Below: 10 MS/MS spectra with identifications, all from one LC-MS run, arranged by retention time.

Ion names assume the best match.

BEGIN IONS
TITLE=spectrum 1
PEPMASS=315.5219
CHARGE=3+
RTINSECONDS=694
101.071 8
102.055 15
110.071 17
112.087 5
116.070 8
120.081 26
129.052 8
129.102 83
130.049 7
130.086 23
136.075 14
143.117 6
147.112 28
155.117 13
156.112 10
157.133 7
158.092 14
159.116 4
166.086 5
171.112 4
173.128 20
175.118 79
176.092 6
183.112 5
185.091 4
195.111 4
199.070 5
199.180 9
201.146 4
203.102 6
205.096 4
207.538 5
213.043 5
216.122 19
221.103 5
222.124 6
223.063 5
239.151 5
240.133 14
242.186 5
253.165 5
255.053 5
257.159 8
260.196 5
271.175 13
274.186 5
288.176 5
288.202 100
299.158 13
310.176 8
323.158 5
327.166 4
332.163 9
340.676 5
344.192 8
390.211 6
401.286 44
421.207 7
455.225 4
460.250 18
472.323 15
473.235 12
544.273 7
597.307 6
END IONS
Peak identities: y2 at 288.202; y1 at 175.118; y3 at 401.286; b2-H2O++ at 120.081; y4 at 472.323; immonium E at 102.055; y1-NH3 at 158.092; b2-NH3 at 240.133; y2-NH3 at 271.175; b4 at 473.235; b3 at 344.192; b2 at 257.159; immonium Q at 101.071; b5 at 544.273; immonium R-NH3 at 112.087; b2-H2O at 239.151; y3++ at 201.146; b3-NH3 at 327.166; b4-H2O at 455.225
Best candidate: KQSEALLR, very high, 99%
Modified residues: none; Formula: C40H73N13O13; Monoisotopic mass: 943.5451 Da; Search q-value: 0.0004

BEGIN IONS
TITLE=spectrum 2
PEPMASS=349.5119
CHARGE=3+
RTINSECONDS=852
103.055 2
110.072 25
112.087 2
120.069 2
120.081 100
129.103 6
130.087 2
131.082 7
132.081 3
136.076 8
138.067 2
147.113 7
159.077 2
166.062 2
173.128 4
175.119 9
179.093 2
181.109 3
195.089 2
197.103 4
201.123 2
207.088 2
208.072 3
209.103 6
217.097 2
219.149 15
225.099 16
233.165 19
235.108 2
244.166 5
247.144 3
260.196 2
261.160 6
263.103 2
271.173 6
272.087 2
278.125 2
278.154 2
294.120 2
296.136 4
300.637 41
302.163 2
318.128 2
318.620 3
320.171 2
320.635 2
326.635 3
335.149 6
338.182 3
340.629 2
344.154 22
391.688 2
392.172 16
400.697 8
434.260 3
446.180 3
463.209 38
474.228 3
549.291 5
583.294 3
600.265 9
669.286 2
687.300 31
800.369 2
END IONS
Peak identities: immonium F at 120.081; y5++ at 300.637; y4 at 463.209; y6 at 687.300; immonium H at 110.072; y6++ at 344.154; int FL-CO at 233.165; y3 at 392.172; int SH at 225.099; a2 at 219.149; y5 at 600.265; y1 at 175.119; y7++ at 400.697; int FL at 261.160; int HA at 209.103; y2 at 335.149; int SH-CO at 197.103; int SHA at 296.136; int LS-CO at 173.128; y8++ at 474.228; y4-NH3 at 446.180; int HA-CO at 181.109; b2 at 247.144; int LSH at 338.182; int LSH-H2O at 320.171; y7-H2O++ at 391.688; int SH-H2O at 207.088; immonium R-NH3 at 112.087; int LS at 201.123; int SHA-H2O at 278.125; y6-H2O at 669.286
Best candidate: VFLSHAGC[+57.0215]R, very high, 99%
Modified residues: carbamidomethylation on C8; Formula: C45H71N15O12S; Monoisotopic mass: 1045.5127 Da; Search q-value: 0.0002

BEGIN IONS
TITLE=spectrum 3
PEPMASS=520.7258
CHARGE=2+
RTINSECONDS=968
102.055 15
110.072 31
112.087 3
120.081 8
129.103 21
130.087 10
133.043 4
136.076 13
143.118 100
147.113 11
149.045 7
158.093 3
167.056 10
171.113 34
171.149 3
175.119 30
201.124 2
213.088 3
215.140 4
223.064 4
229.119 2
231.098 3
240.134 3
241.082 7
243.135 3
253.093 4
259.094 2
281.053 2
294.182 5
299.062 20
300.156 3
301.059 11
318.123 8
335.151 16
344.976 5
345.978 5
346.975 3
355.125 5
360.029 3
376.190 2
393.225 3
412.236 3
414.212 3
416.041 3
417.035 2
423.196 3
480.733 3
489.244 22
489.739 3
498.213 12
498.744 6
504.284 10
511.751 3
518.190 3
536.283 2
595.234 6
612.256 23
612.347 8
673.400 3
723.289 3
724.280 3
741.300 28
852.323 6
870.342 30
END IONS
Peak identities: a2 at 143.118; b2 at 171.113; y6 at 870.342; y1 at 175.119; y5 at 741.300; y4 at 612.256; y2 at 335.151; immonium E at 102.055; immonium Y at 136.076; y3 at 498.213; y2-NH3 at 318.123; int EE-H2O at 241.082; y4-NH3 at 595.234; immonium C(cam) at 133.043; int LE-CO at 215.140; y1-NH3 at 158.093; immonium R-NH3 at 112.087; y5-NH3 at 724.280; y5-H2O at 723.289; int EE-CO at 231.098; b3 at 300.156; int LE at 243.135; int EE at 259.094
Best candidate: GLEENYC[+57.0215]R, very high, 99%
Modified residues: carbamidomethylation on C7; Formula: C42H65N13O16S; Monoisotopic mass: 1039.4393 Da; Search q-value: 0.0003

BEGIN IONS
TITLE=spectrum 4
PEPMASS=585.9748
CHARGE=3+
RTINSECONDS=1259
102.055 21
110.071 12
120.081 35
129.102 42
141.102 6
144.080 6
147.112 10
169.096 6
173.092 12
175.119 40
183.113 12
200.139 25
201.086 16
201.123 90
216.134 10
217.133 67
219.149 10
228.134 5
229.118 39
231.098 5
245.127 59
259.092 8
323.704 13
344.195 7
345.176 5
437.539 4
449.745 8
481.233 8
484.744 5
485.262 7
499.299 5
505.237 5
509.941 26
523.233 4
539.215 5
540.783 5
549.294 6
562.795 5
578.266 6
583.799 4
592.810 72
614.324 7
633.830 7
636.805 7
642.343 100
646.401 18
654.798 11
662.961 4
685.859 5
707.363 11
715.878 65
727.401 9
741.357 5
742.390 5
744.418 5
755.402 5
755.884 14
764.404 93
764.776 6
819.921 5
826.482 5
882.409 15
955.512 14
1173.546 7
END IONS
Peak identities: y11++ at 642.343; y13++ at 764.404; a2 at 201.123; y10++ at 592.810; int PF-CO at 217.133; y12++ at 715.878; int PF at 245.127; y1 at 175.119; b2 at 229.118; immonium F at 120.081; y13+++ at 509.941; immonium E at 102.055; y5 at 646.401; y13-NH3++ at 755.884; y5++ at 323.704; immonium H at 110.071; y12-NH3++ at 707.363; y7++ at 449.745; y11-NH3++ at 633.830; int PFV at 344.195; y8++ at 485.262; y9++ at 549.294; y14-H2O++ at 819.921; y9-NH3++ at 540.783; y13-H2O++ at 755.402; y10-H2O++ at 583.799
Best candidate: VEPFVSQAHDTTIRR, very high, 99%
Modified residues: none; Formula: C76H122N24O24; Monoisotopic mass: 1754.9064 Da; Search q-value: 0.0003

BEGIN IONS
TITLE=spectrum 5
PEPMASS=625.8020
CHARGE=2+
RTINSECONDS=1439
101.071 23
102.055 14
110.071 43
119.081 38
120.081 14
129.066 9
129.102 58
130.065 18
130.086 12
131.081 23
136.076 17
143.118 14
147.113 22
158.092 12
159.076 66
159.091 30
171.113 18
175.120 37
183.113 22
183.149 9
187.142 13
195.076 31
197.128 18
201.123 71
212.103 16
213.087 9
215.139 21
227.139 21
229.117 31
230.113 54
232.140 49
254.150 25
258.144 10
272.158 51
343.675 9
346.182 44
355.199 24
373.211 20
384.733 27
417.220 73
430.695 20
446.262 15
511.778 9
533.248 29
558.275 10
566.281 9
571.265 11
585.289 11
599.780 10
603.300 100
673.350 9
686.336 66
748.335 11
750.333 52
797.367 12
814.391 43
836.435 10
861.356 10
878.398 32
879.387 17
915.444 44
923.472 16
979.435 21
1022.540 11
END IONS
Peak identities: y5 at 603.300; y4 at 417.220; y6-CH4SO at 686.336; b2 at 159.076; y6 at 750.333; b3 at 272.158; y2 at 232.140; y8-CH4SO at 915.444; y3 at 346.182; y7-CH4SO at 814.391; y1 at 175.120; y7 at 878.398; immonium W at 159.091; b3-H2O at 254.150; b4-H2O at 355.199; a2 at 131.081; immonium Q at 101.071; y8 at 979.435; b4 at 373.211; y1-NH3 at 158.092; y7-NH3 at 861.356
Best candidate: TGLTQM[+15.9949]WANGR, very high, 99%
Modified residues: oxidation on M6; Formula: C52H83N17O17S; Monoisotopic mass: 1249.5874 Da; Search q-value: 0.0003

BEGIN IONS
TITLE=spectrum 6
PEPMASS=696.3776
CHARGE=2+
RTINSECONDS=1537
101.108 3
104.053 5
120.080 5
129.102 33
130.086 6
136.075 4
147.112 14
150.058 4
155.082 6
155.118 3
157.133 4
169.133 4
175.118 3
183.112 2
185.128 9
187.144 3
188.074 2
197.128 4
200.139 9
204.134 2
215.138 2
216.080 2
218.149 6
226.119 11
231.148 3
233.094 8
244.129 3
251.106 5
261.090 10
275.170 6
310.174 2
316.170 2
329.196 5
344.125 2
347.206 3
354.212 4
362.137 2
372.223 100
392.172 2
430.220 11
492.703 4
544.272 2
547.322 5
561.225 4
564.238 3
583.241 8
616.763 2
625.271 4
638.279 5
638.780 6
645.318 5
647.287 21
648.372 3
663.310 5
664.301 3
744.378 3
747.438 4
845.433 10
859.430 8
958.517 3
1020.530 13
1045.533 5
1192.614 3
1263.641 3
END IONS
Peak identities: y4 at 372.223; y1-H2O at 129.102; y1 at 147.112; b10 at 1020.530; int PGA at 226.119; y9 at 845.433; b2 at 200.139; int PG at 155.082; y2 at 218.149; y1-NH3 at 130.086; y3 at 275.170; b3-H2O at 329.196; y7 at 645.318; b5 at 547.322; immonium F at 120.080; y4-H2O at 354.212; b7 at 747.438; int LT-H2O at 197.128; b3 at 347.206; y12 at 1192.614; y10 at 958.517; a1 at 101.108; b6 at 648.372; int LT-CO at 187.144; int LT at 215.138; y6 at 544.272; b2-NH3 at 183.112
Best candidate: KAFSLTVTGDPGAK, very high, 99%
Modified residues: none; Formula: C62H102N16O20; Monoisotopic mass: 1390.7456 Da; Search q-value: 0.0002

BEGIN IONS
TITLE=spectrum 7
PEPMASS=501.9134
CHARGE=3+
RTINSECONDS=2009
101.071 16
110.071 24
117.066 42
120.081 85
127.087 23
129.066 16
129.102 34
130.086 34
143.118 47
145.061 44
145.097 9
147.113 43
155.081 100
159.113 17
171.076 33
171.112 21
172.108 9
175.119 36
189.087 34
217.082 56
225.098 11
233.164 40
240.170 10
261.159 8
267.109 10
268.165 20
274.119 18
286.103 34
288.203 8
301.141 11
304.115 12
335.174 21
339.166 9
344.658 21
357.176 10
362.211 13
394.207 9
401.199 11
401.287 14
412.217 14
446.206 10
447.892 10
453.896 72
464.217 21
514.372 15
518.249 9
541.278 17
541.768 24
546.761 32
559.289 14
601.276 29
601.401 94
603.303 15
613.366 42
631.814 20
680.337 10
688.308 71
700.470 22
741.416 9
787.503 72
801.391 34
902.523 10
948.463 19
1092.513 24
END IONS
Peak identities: immonium F at 120.081; y13+++ at 453.896; y6 at 688.308; b2 at 145.061; y1 at 147.113; a2 at 117.066; y7 at 801.391; y1-H2O at 129.102; y1-NH3 at 130.086; y10++ at 546.761; y5 at 601.276; immonium H at 110.071; y10 at 1092.513; y4 at 464.217; y3 at 335.174; y6++ at 344.658; int PGL at 268.165; y12++ at 631.814; y8 at 948.463; y11++ at 603.303; int PGLGSF at 559.289; b5 at 412.217; y5++ at 301.141; y7++ at 401.199; y13++ at 680.337; y4-H2O at 446.206; y9++ at 518.249; b5-H2O at 394.207
Best candidate: GSPGLGSFLSHEGMK, very high, 99%
Modified residues: none; Formula: C65H102N18O21S; Monoisotopic mass: 1502.7188 Da; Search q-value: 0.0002
Apparently also in the isolation window: TDSVSLILR (2+), giving y1 at 175.119; b2 at 217.082; y2 at 288.203; b3 at 304.115; y3 at 401.287; y4 at 514.372; y5 at 601.401; y6 at 700.470; y7 at 787.503

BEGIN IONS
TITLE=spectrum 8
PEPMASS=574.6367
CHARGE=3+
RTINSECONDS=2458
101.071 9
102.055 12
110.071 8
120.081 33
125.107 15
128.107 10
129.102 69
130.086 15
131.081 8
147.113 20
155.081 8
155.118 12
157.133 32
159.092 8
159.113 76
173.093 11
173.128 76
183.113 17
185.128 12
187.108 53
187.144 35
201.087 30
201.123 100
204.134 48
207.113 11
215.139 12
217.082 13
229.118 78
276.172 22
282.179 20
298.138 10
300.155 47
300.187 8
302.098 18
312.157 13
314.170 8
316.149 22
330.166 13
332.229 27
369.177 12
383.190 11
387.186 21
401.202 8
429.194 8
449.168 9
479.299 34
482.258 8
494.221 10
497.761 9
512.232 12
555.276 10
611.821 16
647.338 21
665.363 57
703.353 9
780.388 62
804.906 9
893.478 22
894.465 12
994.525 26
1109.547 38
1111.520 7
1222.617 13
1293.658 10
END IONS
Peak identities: b2 at 201.123; int VE at 229.118; a2 at 173.128; y1-H2O at 129.102; y7 at 780.388; y6 at 665.363; y2-NH3 at 187.108; y2 at 204.134; int VEA at 300.155; y10 at 1109.547; int TL-CO at 187.144; y4 at 479.299; immonium F at 120.081; int AL-CO at 157.133; int EA at 201.087; y3 at 332.229; y9 at 994.525; int FK at 276.172; int SVE at 316.149; y8 at 893.478; y12++ at 647.338; int SVEA at 387.186; y1 at 147.113; b3-H2O at 282.179; int DGE at 302.098; b2-H2O at 183.113; y11++ at 611.821; y1-NH3 at 130.086; int LDT at 330.166; int LDT-H2O at 312.157; int DT at 217.082; y11 at 1222.617; int AL at 185.128; immonium E at 102.055; int TL at 215.139; int EA-CO at 173.093; y12 at 1293.658; y10++ at 555.276; int SVE-H2O at 298.138; y9++ at 497.761; y13-NH3++ at 703.353; int DGEF at 449.168; y15++ at 804.906; int EAL at 314.170; int ALDT at 401.202; b3 at 300.187; b5-H2O at 482.258
Best candidate: LSVEALDTLDGEFKGK, very high, 99%
Modified residues: none; Formula: C76H124N18O27; Monoisotopic mass: 1720.8883 Da; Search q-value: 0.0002

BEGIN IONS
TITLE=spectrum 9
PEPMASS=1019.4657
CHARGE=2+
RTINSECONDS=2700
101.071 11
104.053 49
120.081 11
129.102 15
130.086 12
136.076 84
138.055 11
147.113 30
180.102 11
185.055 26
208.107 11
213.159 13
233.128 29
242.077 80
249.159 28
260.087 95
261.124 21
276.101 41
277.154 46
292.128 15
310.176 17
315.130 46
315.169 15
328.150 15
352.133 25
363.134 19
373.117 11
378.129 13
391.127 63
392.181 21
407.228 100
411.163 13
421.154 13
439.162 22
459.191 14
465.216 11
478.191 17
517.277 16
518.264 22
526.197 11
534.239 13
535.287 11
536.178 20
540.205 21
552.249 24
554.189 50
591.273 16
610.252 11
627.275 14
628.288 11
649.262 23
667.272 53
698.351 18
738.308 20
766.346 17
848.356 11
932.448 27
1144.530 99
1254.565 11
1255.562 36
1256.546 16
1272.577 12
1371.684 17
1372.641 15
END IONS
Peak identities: y3 at 407.228; y9 at 1144.530; b3 at 260.087; immonium Y at 136.076; b3-H2O at 242.077; b4 at 391.127; b6 at 667.272; b5 at 554.189; immonium M at 104.053; int YL at 277.154; int SGM at 276.101; y10-NH3 at 1255.562; y1 at 147.113; int PY-CO at 233.128; int YL-CO at 249.159; y7 at 932.448; b2-H2O at 185.055; int GMY at 352.133; b6-H2O at 649.262; int SGMY at 439.162; y4-NH3 at 518.264; int PY at 261.124; int PDSFYQ at 738.308; b5-H2O at 536.178; a4 at 363.134; y5 at 698.351; b7 at 766.346; y2 at 310.176; y4-H2O at 517.277; y1-H2O at 129.102; int YQ at 292.128; int LV at 213.159; y10 at 1272.577; y1-NH3 at 130.086; b4-H2O at 373.117; int GMYL at 465.216; a5 at 526.197; y4 at 535.287; immonium Q at 101.071; immonium F at 120.081; int PDSFY at 610.252; y10-NH3++ at 628.288; y10-H2O at 1254.565
Best candidate: DSGMYLVQPDSFYQPYK, very high, 99%
Modified residues: none; Formula: C94H132N20O29S; Monoisotopic mass: 2036.9190 Da; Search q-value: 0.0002

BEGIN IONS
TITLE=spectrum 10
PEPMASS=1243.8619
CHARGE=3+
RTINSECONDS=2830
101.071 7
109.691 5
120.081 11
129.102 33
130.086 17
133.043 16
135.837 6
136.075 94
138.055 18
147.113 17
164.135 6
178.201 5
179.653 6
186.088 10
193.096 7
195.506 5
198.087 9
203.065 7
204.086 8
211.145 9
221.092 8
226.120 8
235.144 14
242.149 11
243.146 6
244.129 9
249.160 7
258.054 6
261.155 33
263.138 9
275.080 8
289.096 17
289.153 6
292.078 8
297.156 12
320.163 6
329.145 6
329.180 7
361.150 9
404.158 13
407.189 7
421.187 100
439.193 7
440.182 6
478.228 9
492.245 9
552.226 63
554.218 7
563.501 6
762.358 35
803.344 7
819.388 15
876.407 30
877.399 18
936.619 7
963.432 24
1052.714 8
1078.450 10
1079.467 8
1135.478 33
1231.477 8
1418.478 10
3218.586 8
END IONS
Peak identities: y3 at 421.187; immonium Y at 136.075; y4 at 552.226; y6 at 762.358; y11 at 1135.478; y1-H2O at 129.102; y2 at 261.155; y8 at 876.407; y9 at 963.432; int C[+57.0215]Q at 289.096; y1 at 147.113; y1-NH3 at 130.086; immonium C(cam) at 133.043; y7 at 819.388; a2 at 235.144; y3-NH3 at 404.158; immonium F at 120.081; int LQ at 242.149; int QG at 186.088; y10 at 1078.450; b5 at 478.228; int PL at 211.145; y2-NH3 at 244.129; b2 at 263.138; int C[+57.0215]N at 275.080; int YG at 221.092; int MC[+57.0215] at 292.078; int GSAI at 329.180; int DS at 203.065; b8-NH3 at 803.344; b4 at 407.189; int YG-CO at 193.096; immonium Q at 101.071; y2-H2O at 243.146; int GGVD at 329.145; b3 at 320.163
Best candidate: VYGSAIDNTMFC[+57.0215]AGYLQGGVDSC[+57.0215]QGDSGGPLMC[+57.0215]NK, high, 90%
Modified residues: carbamidomethylation on C12, carbamidomethylation on C23 and carbamidomethylation on C33; Formula: C154H237N43O55S5; Monoisotopic mass: 3728.5674 Da; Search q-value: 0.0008

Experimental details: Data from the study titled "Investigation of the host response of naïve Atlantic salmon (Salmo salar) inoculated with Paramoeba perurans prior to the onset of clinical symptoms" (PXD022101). Origin (species): Salmo salar. Recorded for this sample: material: blood serum. Digestion of the proteins employed trypsin. Instrument: Q Exactive, HCD.